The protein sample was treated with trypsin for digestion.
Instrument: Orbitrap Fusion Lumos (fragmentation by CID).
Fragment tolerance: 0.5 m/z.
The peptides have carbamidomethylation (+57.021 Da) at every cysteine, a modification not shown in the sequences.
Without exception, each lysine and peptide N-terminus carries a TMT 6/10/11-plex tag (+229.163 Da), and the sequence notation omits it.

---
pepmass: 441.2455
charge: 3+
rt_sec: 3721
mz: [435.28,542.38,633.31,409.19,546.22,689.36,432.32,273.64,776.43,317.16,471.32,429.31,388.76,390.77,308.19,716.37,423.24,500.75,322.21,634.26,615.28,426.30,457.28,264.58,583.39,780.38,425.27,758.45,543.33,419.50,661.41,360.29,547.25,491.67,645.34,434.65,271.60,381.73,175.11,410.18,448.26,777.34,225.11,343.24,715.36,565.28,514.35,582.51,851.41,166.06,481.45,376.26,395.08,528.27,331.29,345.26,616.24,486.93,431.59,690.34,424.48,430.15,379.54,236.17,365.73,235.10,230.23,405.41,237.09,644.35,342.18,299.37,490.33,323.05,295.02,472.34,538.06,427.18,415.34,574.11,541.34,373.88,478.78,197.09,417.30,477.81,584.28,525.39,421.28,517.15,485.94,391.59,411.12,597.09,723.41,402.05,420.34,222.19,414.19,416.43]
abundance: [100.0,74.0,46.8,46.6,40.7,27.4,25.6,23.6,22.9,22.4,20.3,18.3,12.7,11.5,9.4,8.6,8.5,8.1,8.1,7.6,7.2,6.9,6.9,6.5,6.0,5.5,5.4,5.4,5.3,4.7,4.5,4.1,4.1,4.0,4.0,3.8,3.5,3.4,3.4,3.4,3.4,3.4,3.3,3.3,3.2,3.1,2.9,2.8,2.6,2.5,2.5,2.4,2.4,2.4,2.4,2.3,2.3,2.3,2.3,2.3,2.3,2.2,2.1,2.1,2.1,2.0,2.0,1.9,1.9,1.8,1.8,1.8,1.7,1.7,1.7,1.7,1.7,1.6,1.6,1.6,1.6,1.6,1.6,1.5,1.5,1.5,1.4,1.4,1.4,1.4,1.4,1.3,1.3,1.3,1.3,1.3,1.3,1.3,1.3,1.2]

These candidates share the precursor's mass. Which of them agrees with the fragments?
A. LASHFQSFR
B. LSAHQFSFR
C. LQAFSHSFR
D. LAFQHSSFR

Answer C: LQAFSHSFR. Matched ions (b and y): 11 for A, 11 for B, 20 for C and 12 for D.

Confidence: very strong
Fragment ions: 175.11 (y1), 273.64 (y4^2), 308.19 (y5-18^2), 317.16 (y5^2), 322.21 (y2), 343.24 (b1), 388.76 (b5^2), 390.77 (y6^2), 409.19 (y3), 410.18 (y3 iso1), 426.30 (y7^2), 435.28 (parent-18^3), 457.28 (b6^2), 471.32 (b2), 472.34 (b2 iso1), 500.75 (b7^2), 514.35 (a3), 542.38 (b3), 543.33 (b3 iso1), 546.22 (y4), 547.25 (y4 iso1), 633.31 (y5), 634.26 (y5 iso1), 689.36 (b4), 690.34 (b4 iso1), 758.45 (b5-18), 776.43 (b5), 777.34 (b5 iso1), 780.38 (y6), 851.41 (y7)